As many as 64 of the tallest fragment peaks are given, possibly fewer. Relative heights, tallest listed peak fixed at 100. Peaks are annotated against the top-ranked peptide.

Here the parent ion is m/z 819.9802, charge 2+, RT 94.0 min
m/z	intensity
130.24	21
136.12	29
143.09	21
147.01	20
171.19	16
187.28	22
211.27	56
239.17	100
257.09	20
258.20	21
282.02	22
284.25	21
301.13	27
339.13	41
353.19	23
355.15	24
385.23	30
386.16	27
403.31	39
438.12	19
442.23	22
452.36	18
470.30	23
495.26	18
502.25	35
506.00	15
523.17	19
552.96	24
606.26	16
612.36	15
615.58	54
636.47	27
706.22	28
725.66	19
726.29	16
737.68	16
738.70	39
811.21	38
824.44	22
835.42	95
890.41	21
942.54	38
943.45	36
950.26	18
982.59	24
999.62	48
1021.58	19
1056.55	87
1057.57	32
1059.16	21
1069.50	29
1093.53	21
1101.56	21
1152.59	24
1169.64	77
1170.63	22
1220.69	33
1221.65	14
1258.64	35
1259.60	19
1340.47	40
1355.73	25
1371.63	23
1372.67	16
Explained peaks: 1056.55 y10+ | 1169.64 y11+ | 403.31 y3+ | 811.21 p-H2O++ | 942.54 y9+ | 502.25 y4+ | 1057.57 y10+ 13C | 385.23 y3-H2O+ | 1355.73 y13+ | 1152.59 y11-NH3+ | 470.30 b5+ | 353.19 b4-H2O+ | 442.23 a5+ | 1170.63 y11+ 13C | 284.25 b3+ | 258.20 y2-NH3+ | 143.09 a2+ | 147.01 y1+ | 257.09 y2-H2O+ | 452.36 b5-H2O+ | 171.19 b2+
Proposed peptide: LGISVLNGGNVLVQQK
Match confidence: near certain, 99%
Intensity explained: 34%; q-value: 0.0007; Precursor neutral mass: 1637.946 Da; Residues the ladder does not order: L1-G2, S4-V5, G8-L12

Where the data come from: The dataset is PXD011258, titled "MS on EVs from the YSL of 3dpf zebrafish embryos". The material is from Danio rerio. Peptides were generated by digestion with trypsin. Instrument = LTQ Orbitrap; fragmentation = HCD. Fragment masses are of low resolution, good to about 0.5 m/z.